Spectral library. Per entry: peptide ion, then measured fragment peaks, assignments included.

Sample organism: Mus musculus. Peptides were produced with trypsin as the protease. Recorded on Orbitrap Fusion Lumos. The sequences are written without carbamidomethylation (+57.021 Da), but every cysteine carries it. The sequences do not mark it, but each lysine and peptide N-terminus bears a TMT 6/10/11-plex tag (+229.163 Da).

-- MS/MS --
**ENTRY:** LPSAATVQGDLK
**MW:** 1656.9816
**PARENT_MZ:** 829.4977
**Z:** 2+
101.507:2
103.163:2
103.354:2
106.605:2
110.262:3
112.229:2
114.767:2
114.786:2
125.406:3
137.883:3
145.016:3
145.811:3
147.987:3
148.010:17
148.032:13
152.373:3
161.257:4
175.156:7
185.091:4 <int(PS)>
188.159:9
196.074:3
201.047:3
209.120:3
211.448:3
222.121:3
222.246:4
229.185:4
229.878:4
230.170:100 <intact tag>
248.180:6
256.639:3
297.031:3
315.259:35 <a1>
343.254:48 <b1>
361.508:4
374.976:3
376.275:20 <y1>
410.202:6
428.213:4 <int(PSAAT)>
444.064:4
489.359:31 <y2>
527.339:5 <b3>
591.661:4
604.386:4 <y3>
661.408:17 <y4>
669.414:5 <b5>
680.295:4
770.460:8 <b6>
772.440:6 <y5-NH3>
789.466:10 <y5>
819.454:5
869.529:4 <b7>
888.535:9 <y6>
989.582:14 <y7>
1060.619:8 <y8>
1169.633:10 <b10>
1249.565:5
1297.733:5 <y11-H2O>
1315.739:52 <y11>
1330.196:4
1332.650:4
1500.860:7
Certainty: 0.99

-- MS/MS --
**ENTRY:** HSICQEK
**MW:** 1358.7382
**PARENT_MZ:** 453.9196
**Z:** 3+
101.071:5 <imm. Q>
110.071:15 <imm. H>
116.016:6
133.043:36 <imm. C(cam)>
156.076:5
158.092:4
170.120:11
173.128:6
173.149:4
175.118:11
175.155:23
178.064:10
178.282:3
181.060:3
184.118:14 <b1^2+>
188.159:8
212.102:4
227.142:5
229.167:4
230.170:100 <intact tag>
247.196:4
248.180:19
272.070:4
273.212:6
289.096:5 <int(CQ)>
292.689:4
301.207:7
308.186:7 <y3-H2O^2+>
315.638:5
339.234:19 <a1>
345.243:5
367.229:75 <b1>
376.275:74 <y1>
382.206:7
386.260:4
410.271:11
418.769:11
422.248:7
422.279:8
424.250:8
426.266:33 <a2>
436.250:41 <b2-H2O>
442.248:3
445.260:3
487.307:14 <y2-H2O>
495.287:7
505.318:55 <y2>
521.339:22
539.349:41 <a3>
549.334:14 <b3-H2O>
552.309:13
567.345:29 <b3>
598.339:6
616.350:39 <y3-NH3>
633.377:18 <y3>
636.366:14
649.349:4
667.361:4
699.381:3 <a4>
727.375:4 <b4>
749.441:4
750.442:9
793.407:13 <y4>
1203.673:3
Certainty: 0.95

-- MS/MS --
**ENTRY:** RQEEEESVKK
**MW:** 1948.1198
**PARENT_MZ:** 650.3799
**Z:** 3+
157.132:10
173.149:6
175.119:10
175.156:13
188.159:7
230.170:91 <intact tag>
247.196:5
248.180:23
287.191:12
328.162:6
344.249:18
345.187:7
350.194:16
358.738:5
376.275:22 <y1>
386.271:14 <b1>
416.804:7 <y3^2+>
456.296:6
460.320:18 <y4^2+>
473.192:7
506.297:6
524.841:8 <y5^2+>
554.312:9
589.364:8 <y6^2+>
590.251:19
626.345:5 <b3-NH3>
632.261:5
638.699:6
643.371:8 <b3>
653.884:8 <y7^2+>
733.532:6 <y2>
772.414:6 <b4>
809.930:6
817.941:9
830.505:8
851.973:9
873.448:5
875.992:7
887.494:14
896.004:37
901.458:7 <b5>
911.502:8
1002.502:6 <a6>
1016.569:9
1030.498:10 <b6>
1117.533:5 <b7>
1188.611:6
1293.718:6
1299.183:9
1435.740:5
1563.864:7 <y9>
1573.856:11 <b9>
1591.872:13
1617.854:7
1634.876:15
1636.874:27
1719.962:20
1732.968:5
1757.957:9
1774.978:46
1792.002:100
1889.095:16
1907.104:8
1932.100:96
Certainty: 0.99